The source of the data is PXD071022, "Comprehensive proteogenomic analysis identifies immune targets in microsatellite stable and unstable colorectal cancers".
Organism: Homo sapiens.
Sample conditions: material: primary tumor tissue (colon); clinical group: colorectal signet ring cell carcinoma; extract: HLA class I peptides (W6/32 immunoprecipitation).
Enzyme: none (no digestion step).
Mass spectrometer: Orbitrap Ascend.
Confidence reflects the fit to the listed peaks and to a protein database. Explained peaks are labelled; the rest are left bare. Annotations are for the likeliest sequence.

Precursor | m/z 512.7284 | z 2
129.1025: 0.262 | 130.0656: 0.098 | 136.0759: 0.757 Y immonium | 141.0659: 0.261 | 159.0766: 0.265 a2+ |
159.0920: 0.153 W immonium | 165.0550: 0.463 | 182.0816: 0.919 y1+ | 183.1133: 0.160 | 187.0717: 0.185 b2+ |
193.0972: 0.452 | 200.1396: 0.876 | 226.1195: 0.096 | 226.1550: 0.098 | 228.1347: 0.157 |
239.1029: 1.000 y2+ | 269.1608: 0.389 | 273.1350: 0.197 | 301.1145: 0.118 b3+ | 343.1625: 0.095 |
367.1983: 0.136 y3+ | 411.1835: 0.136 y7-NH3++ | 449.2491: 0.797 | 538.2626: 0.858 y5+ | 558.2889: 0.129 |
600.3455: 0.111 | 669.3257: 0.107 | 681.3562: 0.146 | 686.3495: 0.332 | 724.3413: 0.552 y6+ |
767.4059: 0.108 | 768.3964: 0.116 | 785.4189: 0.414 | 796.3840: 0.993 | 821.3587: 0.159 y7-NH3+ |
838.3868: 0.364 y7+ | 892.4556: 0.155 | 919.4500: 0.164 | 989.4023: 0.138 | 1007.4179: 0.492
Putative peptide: GENWGNKGY
Confidence: 99%
Mods: none; Molecular formula: C45H61N13O15; Mass error: +1.2 ppm; Matched intensity: 42%; Bonds covered: 6 of 8; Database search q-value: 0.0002; Protein's organism: Homo sapiens; Order not shown by the fragments: G1-E2, G5-N6
Further peaks fit a co-eluting peptide: NLDKNTVGY, charge 2, m/z 512.26; its peaks: 228.13 = b2+; 343.16 = b3+; 681.36 = y6+; 686.35 = b6+; 785.42 = b7+; 796.38 = y7+